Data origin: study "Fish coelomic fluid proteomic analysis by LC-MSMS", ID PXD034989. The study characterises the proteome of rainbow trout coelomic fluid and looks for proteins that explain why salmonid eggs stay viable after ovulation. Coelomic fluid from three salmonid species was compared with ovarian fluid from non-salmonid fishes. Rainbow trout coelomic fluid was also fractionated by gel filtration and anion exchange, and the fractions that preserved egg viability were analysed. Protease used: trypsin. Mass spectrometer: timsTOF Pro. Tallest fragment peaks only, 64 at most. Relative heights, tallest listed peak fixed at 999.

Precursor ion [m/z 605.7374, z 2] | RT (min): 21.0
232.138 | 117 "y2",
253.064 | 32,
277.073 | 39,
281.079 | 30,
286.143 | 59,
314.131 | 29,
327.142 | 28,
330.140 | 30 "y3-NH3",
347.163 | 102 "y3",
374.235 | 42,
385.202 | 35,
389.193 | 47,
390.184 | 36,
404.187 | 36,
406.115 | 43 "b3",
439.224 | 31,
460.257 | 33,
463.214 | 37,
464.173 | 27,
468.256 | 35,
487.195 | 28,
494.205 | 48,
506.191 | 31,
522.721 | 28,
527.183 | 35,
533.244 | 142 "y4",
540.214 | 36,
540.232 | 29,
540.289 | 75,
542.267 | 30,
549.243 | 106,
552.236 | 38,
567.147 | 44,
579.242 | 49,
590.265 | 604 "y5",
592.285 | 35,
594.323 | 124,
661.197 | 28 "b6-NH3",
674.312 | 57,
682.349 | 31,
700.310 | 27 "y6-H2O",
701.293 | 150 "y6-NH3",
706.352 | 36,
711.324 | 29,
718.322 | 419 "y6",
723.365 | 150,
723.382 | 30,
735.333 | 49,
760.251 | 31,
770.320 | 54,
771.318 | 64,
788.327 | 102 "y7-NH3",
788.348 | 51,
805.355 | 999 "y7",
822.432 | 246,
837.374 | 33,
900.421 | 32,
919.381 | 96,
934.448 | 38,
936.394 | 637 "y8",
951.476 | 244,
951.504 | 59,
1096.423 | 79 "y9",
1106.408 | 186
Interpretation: NC[Carbamidomethyl]MSQGWDGR
Est. probability: 99%
Close rivals: none found
Explained intensity: 55%; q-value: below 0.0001; From protein: Sushi domain-containing protein (A0A8D0ALH5); Residues the ladder does not order: G9-R10
Probably mixed in: MKEVEGYINK (2+, m/z 605.81): y3 at 374.235 | y5 at 594.323 | b6 at 674.312 | y6 at 723.365 | y7 at 822.432 | b7 at 837.374 | y8 at 951.476